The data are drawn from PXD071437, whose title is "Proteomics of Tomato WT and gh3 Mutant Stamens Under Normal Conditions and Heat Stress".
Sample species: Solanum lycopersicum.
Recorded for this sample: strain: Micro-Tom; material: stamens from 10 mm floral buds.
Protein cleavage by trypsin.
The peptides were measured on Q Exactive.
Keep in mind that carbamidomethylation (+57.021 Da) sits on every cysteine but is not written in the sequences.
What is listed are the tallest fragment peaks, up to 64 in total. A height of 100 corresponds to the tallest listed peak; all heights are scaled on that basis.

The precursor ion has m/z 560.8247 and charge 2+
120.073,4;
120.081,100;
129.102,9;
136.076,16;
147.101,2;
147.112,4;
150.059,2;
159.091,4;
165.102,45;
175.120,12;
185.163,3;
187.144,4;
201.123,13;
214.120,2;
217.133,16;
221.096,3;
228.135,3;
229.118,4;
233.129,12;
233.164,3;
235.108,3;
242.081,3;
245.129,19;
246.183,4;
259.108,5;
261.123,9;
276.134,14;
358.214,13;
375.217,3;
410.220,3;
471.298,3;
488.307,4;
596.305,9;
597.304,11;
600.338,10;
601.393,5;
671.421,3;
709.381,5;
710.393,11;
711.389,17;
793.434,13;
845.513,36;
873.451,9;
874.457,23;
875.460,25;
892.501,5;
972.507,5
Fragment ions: 147.112 [y1]; 246.183 [y2]; 488.307 [y4]; 601.393 [y5]; 845.513 [y7]; 276.134 [b2]; 875.460 [b7]; 129.102 [y1-H2O]; 259.108 [b2-NH3]; 358.214 [internal PFL]; 471.298 [internal PFLL]; 600.338 [internal PFLLE]; 120.081 [immonium F]
Potential peptides: {"FQPFLLEVK": "99%"}
Formula: C56H85N11O13 | Error: +1.8 ppm | Cleavages seen: 5 of 8 | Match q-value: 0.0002 | Residues whose order the peaks leave open: F1-Q2, P3-F4, L6-E7